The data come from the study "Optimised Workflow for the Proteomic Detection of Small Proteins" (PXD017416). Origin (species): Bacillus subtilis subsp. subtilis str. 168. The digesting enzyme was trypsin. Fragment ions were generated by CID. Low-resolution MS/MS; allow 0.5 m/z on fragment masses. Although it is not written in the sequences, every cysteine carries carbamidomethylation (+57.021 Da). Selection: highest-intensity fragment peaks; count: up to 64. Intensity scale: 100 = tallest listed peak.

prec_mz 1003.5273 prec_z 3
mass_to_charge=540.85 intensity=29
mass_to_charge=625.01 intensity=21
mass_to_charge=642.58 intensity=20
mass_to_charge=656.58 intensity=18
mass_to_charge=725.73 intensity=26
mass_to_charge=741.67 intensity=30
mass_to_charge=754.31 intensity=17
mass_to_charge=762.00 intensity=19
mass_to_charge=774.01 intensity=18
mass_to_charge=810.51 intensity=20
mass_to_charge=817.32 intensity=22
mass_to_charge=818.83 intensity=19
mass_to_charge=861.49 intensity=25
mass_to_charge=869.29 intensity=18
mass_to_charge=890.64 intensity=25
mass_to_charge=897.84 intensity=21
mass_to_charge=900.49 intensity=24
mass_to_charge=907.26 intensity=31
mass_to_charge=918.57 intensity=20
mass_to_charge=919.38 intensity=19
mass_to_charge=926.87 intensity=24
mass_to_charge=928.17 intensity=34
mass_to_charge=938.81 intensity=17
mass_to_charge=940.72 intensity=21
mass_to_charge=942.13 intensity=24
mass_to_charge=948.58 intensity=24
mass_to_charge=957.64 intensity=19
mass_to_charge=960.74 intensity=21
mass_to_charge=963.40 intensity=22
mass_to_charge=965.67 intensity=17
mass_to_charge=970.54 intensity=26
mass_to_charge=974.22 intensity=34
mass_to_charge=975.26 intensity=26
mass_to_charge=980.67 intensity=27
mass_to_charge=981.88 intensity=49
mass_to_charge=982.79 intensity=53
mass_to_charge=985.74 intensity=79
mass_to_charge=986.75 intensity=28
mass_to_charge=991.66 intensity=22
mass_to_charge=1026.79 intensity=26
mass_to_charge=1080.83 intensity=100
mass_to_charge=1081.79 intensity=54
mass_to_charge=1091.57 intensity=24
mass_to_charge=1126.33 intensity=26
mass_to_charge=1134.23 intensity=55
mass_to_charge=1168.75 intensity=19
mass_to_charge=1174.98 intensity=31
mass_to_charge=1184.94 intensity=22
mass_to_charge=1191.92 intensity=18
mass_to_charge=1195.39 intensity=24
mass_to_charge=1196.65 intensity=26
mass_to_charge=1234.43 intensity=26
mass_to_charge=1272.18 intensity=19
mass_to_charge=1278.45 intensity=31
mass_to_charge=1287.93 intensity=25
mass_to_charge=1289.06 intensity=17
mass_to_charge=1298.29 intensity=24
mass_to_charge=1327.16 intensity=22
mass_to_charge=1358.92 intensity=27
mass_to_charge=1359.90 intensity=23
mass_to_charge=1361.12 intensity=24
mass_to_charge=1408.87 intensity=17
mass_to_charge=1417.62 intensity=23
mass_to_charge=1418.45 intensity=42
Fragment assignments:
mz,ion
642.58,y5 or a6
741.67,y6
991.66,y17^2
1080.83,y9
1081.79,y9 M+1
1091.57,y19^2
1191.92,y10-18
1234.43,y22^2
1287.93,b12
1289.06,b12 M+1
1358.92,b13
1359.90,b13 M+1
Matches:
1) NNILSQASQAM[+15.9949]LAQANQQ[+0.9840]PQNVLQLLR [doubtful]
2) NNILSQASQAM[+15.9949]LAQAN[+0.9840]QQPQNVLQLLR [doubtful]
3) NNILSQASQAM[+15.9949]LAQANQ[+0.9840]QPQNVLQLLR [doubtful]
4) NNILSQASQAM[+15.9949]LAQ[+0.9840]ANQQPQNVLQLLR [doubtful]
Neutral mass: 3007.560 Da